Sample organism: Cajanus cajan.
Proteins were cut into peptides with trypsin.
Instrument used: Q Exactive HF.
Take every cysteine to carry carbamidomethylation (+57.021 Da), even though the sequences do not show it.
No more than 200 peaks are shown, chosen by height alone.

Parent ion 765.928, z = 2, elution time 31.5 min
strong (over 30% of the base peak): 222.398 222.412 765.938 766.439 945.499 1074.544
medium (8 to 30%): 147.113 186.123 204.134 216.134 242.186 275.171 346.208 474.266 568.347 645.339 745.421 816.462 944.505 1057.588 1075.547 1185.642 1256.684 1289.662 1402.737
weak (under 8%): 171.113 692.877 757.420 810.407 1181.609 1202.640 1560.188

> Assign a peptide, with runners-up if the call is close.
1) KLSKEEASAIQAAGK (prob. 0.99)

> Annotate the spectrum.
mz,ion
147.113,y1+
186.123,y2-H2O+
204.134,y2+
216.134,internal SK
242.186,b2+
275.171,y3+
346.208,y4+
474.266,y5+
568.347,b5-H2O+
645.339,y13++
692.877,b14++
745.421,y8+
757.420,parent-NH3++
816.462,y9+
944.505,b9+
945.499,y10+
1057.588,b10+
1074.544,y11+
1075.547,y11+ 13C
1185.642,b11+
1202.640,y12+
1256.684,b12+
1289.662,y13+

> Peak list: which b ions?
b2, b9, b10, b11, b12 and b14.

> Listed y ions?
y1, y2, y3, y4, y5, y8, y9, y10, y11, y12 and y13.